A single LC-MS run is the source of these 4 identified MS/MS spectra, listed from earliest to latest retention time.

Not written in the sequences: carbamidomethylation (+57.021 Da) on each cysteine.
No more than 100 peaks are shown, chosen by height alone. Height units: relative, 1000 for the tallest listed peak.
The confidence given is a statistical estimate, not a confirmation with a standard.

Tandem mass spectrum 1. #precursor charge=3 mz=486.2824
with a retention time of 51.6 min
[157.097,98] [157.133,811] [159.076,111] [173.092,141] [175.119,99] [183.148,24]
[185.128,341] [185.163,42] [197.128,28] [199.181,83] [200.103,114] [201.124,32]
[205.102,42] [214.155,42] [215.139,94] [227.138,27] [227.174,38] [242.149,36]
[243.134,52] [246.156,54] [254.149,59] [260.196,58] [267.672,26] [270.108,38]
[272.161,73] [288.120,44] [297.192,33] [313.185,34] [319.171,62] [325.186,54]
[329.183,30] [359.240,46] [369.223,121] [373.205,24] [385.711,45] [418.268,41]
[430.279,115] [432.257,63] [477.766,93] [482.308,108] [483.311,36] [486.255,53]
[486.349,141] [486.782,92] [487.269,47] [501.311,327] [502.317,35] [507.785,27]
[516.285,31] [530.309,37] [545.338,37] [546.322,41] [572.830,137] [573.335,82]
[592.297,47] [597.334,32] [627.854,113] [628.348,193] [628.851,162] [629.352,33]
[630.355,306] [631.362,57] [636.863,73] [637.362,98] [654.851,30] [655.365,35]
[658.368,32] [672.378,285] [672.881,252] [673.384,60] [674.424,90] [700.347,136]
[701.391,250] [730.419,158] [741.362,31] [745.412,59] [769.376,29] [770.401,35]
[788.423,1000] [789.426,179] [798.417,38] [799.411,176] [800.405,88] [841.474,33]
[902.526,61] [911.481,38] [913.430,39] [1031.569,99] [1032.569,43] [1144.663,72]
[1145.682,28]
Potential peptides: {"IAQLEEVKQASIK": 0.99}
Fragment assignments: a2 at 157.133 | b2 at 185.128 | y12++ at 672.378 | y12++ isotope at 672.881 | y11-NH3++ at 628.348 | y11-NH3++ isotope at 628.851 | y10++ at 572.830 | y11-H2O++ at 627.854 | y9 at 1031.569 | y11++ isotope at 637.362 | y6 at 674.424 | y10++ isotope at 573.335 | y11++ at 636.863 | int. ASI at 272.161 | y10 at 1144.663 | y8 at 902.526 | y12++ 2nd isotope at 673.384 | int. ASI-H2O at 254.149 | y2 at 260.196 | int. EEVK at 486.255 | y9 isotope at 1032.569 | y4 at 418.268 | y5 at 546.322 | b3 at 313.185 | y11-NH3++ 2nd isotope at 629.352 | y4-NH3++ at 201.124 | y9++ at 516.285

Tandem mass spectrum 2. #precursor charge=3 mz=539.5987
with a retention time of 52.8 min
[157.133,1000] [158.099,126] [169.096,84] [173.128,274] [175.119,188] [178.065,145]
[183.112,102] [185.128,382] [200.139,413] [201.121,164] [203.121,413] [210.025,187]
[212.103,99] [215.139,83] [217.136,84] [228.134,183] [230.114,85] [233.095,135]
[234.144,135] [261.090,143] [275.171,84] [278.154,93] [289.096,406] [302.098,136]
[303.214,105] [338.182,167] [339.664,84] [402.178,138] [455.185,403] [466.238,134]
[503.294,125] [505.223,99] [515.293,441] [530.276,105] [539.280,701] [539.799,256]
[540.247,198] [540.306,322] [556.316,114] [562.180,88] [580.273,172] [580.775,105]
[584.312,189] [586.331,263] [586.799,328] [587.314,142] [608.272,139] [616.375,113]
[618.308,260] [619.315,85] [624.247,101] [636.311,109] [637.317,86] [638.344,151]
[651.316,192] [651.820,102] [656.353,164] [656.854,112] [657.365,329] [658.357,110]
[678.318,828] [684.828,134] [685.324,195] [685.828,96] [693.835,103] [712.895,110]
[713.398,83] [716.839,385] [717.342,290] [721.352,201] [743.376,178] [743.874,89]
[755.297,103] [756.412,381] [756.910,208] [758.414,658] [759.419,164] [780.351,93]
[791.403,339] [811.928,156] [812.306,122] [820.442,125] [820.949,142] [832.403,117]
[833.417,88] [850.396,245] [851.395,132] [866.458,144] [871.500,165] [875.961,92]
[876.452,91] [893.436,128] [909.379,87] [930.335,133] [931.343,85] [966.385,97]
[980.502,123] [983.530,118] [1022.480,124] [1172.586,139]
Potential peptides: {"ALMEGDEITAAPDRK": 0.99}
Fragment assignments: a2 at 157.133 | y7 at 758.414 | y4 at 515.293 | y13++ at 716.839 | b2 at 185.128 | y6 at 657.365 | y11++ at 586.799 | y13++ isotope at 717.342 | y5 at 586.331 | y12++ at 651.316 | y8 at 871.500 | y7 isotope at 759.419 | y11 at 1172.586 | int. EGD at 302.098 | y2 at 303.214 | y12++ isotope at 651.820

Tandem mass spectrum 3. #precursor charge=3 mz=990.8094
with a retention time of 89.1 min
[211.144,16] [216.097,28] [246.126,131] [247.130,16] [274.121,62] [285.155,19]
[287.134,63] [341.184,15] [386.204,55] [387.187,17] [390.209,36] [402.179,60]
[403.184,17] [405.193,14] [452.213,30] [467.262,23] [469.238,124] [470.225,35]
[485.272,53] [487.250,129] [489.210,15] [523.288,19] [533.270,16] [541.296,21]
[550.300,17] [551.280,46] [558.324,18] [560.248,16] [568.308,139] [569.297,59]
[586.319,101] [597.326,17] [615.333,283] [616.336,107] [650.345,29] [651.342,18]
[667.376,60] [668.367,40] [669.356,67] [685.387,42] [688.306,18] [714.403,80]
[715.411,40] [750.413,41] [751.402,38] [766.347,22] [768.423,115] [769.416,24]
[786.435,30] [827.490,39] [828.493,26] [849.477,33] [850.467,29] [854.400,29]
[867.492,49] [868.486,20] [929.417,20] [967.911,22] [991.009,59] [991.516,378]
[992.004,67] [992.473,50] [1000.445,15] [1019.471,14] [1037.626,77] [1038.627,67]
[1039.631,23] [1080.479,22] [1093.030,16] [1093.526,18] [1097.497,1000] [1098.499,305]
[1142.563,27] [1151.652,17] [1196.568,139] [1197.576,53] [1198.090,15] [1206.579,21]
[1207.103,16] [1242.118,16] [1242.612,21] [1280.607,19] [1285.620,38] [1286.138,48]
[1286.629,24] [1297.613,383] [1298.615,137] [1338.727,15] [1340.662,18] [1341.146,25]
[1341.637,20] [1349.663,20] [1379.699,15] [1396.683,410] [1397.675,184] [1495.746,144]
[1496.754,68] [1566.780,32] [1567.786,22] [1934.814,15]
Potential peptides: {"CLQSAQVDDTKEEEGENPLLVPLEEK": 0.99}
Fragment assignments: y25-H2O++ at 1396.683 | y5 at 615.333 | a2 at 246.126 | y5 isotope at 616.336 | y6 at 714.403 | y9 at 1037.626 | y12++ at 669.356 | y9 isotope at 1038.627 | int. QSA at 287.134 | b2 at 274.121 | b3 at 402.179 | int. SAQV at 386.204 | y6 isotope at 715.411 | y7 at 827.490 | y7 isotope at 828.493 | y9 2nd isotope at 1039.631 | y24-NH3++ at 1340.662 | b6 at 688.306 | y3-H2O at 387.187 | b3 isotope at 403.184 | y10 at 1151.652 | y5-H2O at 597.326 | a2 isotope at 247.130 | b5 at 560.248 | b4 at 489.210 | y3 at 405.193
Probably co-isolated: TVTNAVVTVPAYFNDSQR, charge 2, m/z 991.50; its peaks: y3 at 390.209 | b5 at 487.250 | b6 at 586.319 | b7 at 685.387 | y6 at 766.347 | b8 at 786.435 | y8 at 1000.445 | y9 at 1097.497 | y10 at 1196.568 | y11 at 1297.613 | y13 at 1495.746 | y14 at 1566.780

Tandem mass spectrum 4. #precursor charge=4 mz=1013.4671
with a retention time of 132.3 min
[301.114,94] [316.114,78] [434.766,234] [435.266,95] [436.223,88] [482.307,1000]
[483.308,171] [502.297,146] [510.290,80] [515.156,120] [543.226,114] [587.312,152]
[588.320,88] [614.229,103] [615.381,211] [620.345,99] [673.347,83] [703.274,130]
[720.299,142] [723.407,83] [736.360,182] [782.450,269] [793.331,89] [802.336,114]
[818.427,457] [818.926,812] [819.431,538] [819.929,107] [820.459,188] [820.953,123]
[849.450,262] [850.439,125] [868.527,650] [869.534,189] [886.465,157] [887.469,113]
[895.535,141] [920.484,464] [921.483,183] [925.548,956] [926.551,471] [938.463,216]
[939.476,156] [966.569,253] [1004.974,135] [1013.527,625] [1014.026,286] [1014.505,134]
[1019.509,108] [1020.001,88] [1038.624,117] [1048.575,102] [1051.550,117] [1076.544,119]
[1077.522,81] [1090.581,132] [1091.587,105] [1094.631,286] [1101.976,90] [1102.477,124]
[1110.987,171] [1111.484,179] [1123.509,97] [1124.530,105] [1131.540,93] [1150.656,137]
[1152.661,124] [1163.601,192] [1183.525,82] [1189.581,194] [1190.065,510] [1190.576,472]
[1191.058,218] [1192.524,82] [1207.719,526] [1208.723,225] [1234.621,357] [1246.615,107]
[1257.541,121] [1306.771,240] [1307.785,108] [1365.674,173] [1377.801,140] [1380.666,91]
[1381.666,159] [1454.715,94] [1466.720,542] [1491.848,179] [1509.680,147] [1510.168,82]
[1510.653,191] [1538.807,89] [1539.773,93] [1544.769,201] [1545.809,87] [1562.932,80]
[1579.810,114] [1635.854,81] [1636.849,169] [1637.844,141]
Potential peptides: {"QCNEVESGYYFTTLDHYIYEAEDANLGPGVIVVER": 0.90}
Fragment assignments: y9 at 925.548 | y8 at 868.527 | y9 isotope at 926.551 | y8++ at 434.766 | y5 at 615.381 | y8 isotope at 869.534 | b18++ isotope at 1111.484 | b18++ at 1110.987 | y4 at 502.297 | y11 at 1152.661 | b18-H2O++ isotope at 1102.477 | b4-NH3 at 515.156 | y10 at 1038.624 | b5-NH3 at 614.229 | y8++ isotope at 435.266 | b18-H2O++ at 1101.976 | y15 at 1538.807 | b19-H2O++ at 1183.525 | b19++ at 1192.524
Probably co-isolated: ADCTITMADSDLLALMTGK, charge 2, m/z 1013.97; its peaks: y4 at 436.223 | y6 at 620.345 | y10 at 1048.575 | y11 at 1163.601 | y13 at 1365.674 | y14 at 1466.720 | y15 at 1579.810

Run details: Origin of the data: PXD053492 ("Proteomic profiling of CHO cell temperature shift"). The sample was prepared from Cricetulus griseus. Experimental condition: strain: CHO-K1 (monoclonal antibody producing); material: cells; medium: SFM-II; treatment: 37 °C (no shift). Enzyme: trypsin. Fragmentation by HCD; spectra measured on Orbitrap Eclipse.